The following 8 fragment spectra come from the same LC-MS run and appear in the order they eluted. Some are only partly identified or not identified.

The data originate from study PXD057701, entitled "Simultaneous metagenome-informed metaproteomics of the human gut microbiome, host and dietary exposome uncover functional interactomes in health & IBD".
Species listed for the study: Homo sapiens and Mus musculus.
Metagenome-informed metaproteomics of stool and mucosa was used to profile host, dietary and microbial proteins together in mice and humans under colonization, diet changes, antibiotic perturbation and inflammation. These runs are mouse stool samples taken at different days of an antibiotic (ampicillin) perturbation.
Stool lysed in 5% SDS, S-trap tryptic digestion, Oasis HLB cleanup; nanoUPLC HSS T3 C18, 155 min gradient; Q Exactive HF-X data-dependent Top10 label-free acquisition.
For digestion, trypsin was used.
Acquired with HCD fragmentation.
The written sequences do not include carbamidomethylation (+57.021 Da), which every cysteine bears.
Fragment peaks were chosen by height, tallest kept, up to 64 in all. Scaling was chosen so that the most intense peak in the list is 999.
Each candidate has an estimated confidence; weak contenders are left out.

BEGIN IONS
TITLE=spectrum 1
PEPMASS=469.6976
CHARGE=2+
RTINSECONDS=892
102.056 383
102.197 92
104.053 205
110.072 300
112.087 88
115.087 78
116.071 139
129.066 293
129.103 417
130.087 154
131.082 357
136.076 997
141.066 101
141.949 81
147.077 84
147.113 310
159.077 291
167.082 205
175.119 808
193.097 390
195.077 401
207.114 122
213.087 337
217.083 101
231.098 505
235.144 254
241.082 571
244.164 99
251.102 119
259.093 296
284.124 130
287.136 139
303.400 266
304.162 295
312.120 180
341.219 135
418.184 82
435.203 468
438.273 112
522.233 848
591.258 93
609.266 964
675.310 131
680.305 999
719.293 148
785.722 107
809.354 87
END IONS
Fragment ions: 175.12 y1 +R, 304.16 y2 +E, 435.20 y3 +M, 522.23 y4 +S, 609.27 y5 +S, 680.31 y6 +A, 809.35 y7 +E, 259.09 b2 +EE, 287.14 y2-NH3, 591.26 y5-H2O, 241.08 b2-H2O, 312.12 b3-H2O, 102.06 a1, 231.10 a2, 131.08 internal AS-CO, 141.07 internal AS-H2O, 159.08 internal AS, 104.05 imm(M), 112.09 imm(R-NH3)
Assignment: EEASSMER (99%)

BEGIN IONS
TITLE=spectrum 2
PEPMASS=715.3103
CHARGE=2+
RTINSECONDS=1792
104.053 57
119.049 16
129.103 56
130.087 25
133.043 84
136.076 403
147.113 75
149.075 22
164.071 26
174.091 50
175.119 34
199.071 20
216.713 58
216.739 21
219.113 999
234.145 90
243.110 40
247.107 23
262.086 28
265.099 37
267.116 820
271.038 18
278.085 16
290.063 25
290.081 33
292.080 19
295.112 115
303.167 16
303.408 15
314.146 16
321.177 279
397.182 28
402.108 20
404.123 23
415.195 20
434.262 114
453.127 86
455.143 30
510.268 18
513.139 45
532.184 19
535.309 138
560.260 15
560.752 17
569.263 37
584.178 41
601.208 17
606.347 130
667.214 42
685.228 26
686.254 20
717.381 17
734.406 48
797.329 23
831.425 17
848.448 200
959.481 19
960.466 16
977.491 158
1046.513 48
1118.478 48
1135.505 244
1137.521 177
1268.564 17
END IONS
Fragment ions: no assignments
Assignment: no confident match

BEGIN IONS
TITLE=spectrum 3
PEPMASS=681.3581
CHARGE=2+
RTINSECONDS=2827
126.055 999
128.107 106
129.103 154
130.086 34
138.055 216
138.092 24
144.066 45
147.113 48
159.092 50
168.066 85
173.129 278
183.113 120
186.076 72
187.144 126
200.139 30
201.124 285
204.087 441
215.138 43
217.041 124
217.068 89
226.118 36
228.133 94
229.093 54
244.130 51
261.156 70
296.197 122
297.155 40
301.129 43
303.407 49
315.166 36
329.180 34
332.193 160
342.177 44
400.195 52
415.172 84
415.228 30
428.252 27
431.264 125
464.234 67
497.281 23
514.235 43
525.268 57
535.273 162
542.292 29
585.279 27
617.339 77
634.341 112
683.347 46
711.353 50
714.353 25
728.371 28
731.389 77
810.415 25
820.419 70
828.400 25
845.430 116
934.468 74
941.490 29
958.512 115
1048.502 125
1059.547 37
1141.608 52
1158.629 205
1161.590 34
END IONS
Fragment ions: 147.11 y1 +K, 464.23 y2 +N[HexNAc], 535.27 y3 +A, 634.34 y4 +V, 820.42 y5 +W, 934.47 y6 +N, 1048.50 y7 +N, 1161.59 y8 +I, 201.12 b2 +VT, 428.25 b4 +IN, 542.29 b5 +N, 728.37 b6 +W, 129.10 y1-H2O, 130.09 y1-NH3, 183.11 b2-H2O, 296.20 b3-H2O, 525.27 b5-NH3, 711.35 b6-NH3, 810.42 b7-NH3, 173.13 a2, 329.18 internal TIN, 342.18 internal INN, 400.20 internal NWV, 415.17 internal NNW, 159.09 imm(W)
Assignment: VTINNWVAN[HexNAc]K (50%)

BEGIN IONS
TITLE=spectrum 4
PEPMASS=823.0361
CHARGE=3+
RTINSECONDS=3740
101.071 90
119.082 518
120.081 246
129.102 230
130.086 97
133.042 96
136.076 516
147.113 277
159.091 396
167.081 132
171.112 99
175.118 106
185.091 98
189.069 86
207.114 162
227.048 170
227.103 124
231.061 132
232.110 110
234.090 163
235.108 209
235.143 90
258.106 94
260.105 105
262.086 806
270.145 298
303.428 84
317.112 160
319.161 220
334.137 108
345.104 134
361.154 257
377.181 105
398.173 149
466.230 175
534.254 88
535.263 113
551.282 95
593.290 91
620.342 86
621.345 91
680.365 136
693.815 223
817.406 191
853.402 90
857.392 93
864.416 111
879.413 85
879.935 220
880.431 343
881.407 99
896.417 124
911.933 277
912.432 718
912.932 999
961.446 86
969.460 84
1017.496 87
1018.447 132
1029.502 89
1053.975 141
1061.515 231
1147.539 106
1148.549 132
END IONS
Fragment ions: 147.11 y1 +K, 319.16 y3 +GD, 466.23 y4 +F, 680.37 y6 +TL, 896.42 y16++, 1018.45 y18++ +DE, 1053.98 y19++ +A, 262.09 b2 +TC, 361.15 b3 +V, 129.10 y1-H2O, 130.09 y1-NH3, 234.09 a2, 120.08 imm(F), 133.04 imm(C(cam))
Assignment: TCVADESAANCDKS[Formyl]LHTLFGDK (15%); alternatively TCVADES[Formyl]AANCDKSLHTLFGDK (15%); alternatively TCVADESAANCDK[Formyl]SLHTLFGDK (5%)
These differ only in where the modification sits.

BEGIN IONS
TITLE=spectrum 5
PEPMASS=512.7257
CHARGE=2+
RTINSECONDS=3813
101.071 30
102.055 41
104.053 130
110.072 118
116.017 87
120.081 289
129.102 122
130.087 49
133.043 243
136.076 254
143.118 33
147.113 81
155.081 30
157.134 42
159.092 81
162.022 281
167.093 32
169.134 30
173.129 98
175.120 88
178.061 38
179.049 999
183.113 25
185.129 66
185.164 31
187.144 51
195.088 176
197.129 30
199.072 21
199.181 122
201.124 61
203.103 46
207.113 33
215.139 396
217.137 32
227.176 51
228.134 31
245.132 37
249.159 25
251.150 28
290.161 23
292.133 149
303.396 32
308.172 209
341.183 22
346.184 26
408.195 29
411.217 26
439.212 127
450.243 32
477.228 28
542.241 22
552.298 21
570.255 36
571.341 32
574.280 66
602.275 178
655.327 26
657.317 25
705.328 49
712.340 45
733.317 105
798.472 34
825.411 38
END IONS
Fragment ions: 179.05 y1 +C, 292.13 y2 +L, 195.09 b2 +GH, 308.17 b3 +L, 439.21 b4 +M, 602.28 b5 +Y, 733.32 b6 +M, 290.16 b3-H2O, 167.09 a2, 411.22 a4, 574.28 a5, 217.14 internal LM-CO, 245.13 internal LM, 251.15 internal HL, 408.20 internal LMY, 104.05 imm(M), 110.07 imm(H), 133.04 imm(C(cam)), 136.08 imm(Y)
Assignment: GHLMYMLC (99%)

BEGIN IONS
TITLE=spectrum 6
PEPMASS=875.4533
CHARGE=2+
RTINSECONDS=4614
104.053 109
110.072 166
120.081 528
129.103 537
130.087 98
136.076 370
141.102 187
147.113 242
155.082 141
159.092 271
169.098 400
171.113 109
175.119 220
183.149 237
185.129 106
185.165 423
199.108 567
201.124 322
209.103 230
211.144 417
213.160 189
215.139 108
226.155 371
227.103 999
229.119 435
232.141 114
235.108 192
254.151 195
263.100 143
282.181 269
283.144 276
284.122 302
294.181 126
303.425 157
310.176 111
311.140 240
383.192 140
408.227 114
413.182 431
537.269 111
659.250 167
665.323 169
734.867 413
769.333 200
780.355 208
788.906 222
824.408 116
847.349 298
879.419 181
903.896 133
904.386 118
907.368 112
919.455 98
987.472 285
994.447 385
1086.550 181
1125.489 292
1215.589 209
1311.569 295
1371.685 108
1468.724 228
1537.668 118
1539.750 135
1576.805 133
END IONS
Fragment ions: 175.12 y1 +R, 232.14 y2 +G, 824.41 y7, 987.47 y8 +Y, 1215.59 y10 +EV, 1371.69 y12 +GV, 1468.72 y13 +P, 734.87 y13++, 1539.75 y14 +A, 211.14 b2 +LP, 282.18 b3 +A, 183.15 a2, 254.15 internal PGV, 383.19 internal PGVE, 136.08 imm(Y)
Assignment: LPAPGVEVYCLYGVGR (99%)

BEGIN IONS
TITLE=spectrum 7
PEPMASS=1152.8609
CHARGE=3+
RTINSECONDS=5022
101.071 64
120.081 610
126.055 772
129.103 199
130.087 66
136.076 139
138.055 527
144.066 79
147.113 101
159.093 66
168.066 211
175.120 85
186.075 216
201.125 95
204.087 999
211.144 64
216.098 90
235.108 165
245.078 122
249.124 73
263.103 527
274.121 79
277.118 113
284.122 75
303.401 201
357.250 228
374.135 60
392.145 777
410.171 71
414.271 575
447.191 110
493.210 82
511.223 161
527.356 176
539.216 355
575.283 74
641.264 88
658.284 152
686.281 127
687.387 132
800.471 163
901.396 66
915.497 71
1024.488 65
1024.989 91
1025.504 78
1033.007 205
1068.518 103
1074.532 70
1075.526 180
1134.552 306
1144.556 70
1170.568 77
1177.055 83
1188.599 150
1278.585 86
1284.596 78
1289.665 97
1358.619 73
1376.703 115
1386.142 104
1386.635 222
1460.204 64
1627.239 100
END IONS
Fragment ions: 147.11 y1 +K, 357.25 y3 +PL, 414.27 y4 +G, 527.36 y5 +I, 687.39 y6 +C, 800.47 y7 +L, 915.50 y8 +D, 1075.53 y9 +C, 1188.60 y10 +L, 1289.67 y11 +T, 1376.70 y12 +S, 1033.01 y18++, 1068.52 y19++ +A, 1177.06 y21++ +GC, 1386.14 y23++ +S[HexNAc]Q, 263.10 b2 +FD, 392.15 b3 +E, 539.22 b4 +F, 686.28 b5 +F, 129.10 y1-H2O, 130.09 y1-NH3, 1024.49 y18-NH3++, 374.14 b3-H2O, 235.11 a2, 511.22 a4, 658.28 a5, 211.14 internal PL, 245.08 internal DE, 249.12 internal EF-CO, 274.12 internal LC, 277.12 internal EF, 447.19 internal PGYE, 575.28 internal PGYEK, 101.07 imm(Q), 120.08 imm(F), 136.08 imm(Y), 1024.99 y18-NH3++ iso1, 1386.64 y23++ iso1
Assignment: FDEFFS[HexNAc]QGCAPGYEKNSTLCDLCIGPLK (40%); alternatively FDEFFSQGCAPGYEKN[HexNAc]STLCDLCIGPLK (40%)
These differ only in where the modification sits.

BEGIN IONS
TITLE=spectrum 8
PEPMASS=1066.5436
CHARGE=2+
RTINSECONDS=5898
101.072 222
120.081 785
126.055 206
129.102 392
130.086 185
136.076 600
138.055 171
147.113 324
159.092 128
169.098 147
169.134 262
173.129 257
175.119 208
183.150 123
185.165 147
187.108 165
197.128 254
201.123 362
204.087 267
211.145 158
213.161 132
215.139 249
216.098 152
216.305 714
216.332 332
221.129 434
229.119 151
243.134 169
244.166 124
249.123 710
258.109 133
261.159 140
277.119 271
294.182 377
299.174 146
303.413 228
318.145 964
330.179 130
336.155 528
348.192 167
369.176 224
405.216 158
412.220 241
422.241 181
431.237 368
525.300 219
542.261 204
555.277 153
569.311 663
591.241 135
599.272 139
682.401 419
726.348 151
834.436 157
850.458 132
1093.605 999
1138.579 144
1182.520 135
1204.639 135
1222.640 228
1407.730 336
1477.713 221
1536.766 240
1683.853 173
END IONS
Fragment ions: 147.11 y1 +K, 294.18 y2 +F, 422.24 y3 +Q, 569.31 y4 +F, 682.40 y5 +I, 1093.61 y9, 1222.64 y10 +E, 1407.73 y12 +GQ, 1536.77 y13 +E, 1683.85 y14 +F, 249.12 b2 +TF, 336.16 b3 +S, 129.10 y1-H2O, 130.09 y1-NH3, 405.22 y3-NH3, 1204.64 y10-H2O, 318.15 b3-H2O, 431.24 b4-H2O, 221.13 a2, 173.13 internal SI-CO, 185.17 internal VI-CO, 201.12 internal SI, 213.16 internal VI, 216.10 internal SQ, 258.11 internal QE, 261.16 internal IF, 277.12 internal FE, 348.19 internal FSI, 412.22 internal PSQV, 525.30 internal PSQVI, 101.07 imm(Q), 120.08 imm(F)
Assignment: TFSIFEGQEPSQVIFQFK (99%)